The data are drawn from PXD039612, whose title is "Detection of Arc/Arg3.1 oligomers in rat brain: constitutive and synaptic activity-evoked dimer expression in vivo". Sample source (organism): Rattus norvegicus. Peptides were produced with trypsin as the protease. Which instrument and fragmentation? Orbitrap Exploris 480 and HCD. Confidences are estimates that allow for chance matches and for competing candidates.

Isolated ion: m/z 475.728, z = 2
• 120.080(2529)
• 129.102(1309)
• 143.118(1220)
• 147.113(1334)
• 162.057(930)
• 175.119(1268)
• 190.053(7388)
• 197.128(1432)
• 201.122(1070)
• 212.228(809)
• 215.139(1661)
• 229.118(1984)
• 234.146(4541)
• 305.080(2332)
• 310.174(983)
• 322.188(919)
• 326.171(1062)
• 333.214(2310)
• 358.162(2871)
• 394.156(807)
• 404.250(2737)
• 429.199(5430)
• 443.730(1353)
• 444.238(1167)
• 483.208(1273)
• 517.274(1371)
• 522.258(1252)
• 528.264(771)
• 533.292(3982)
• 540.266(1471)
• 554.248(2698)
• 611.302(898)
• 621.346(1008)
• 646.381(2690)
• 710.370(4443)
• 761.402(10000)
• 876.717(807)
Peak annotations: 147.113 -> y1, 234.146 -> y2, 333.214 -> y3, 404.250 -> y4, 533.292 -> y5, 646.381 -> y6, 761.402 -> y7, 190.053 -> b1, 305.080 -> b2, 129.102 -> y1-18, 483.208 -> b4-64, 554.248 -> b5-64, 162.057 -> a1, 443.730 -> p-64^2, 201.122 -> int(DL-28), 229.118 -> int(DL), 358.162 -> int(DLE), 429.199 -> int(DLEA)
Proposed peptide: (ac)-M(ox)DLEAVSK
Match confidence: 99%
Chemical formula: C39H67N9O16S | Monoisotopic mass: 949.4426 Da | Matched intensity: 68% | Cleavages seen: 7 of 7 | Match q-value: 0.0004 | Source protein: Phosphoacetylglucosamine mutase (Pgm3, A6I1U8) | Protein positions: 1-8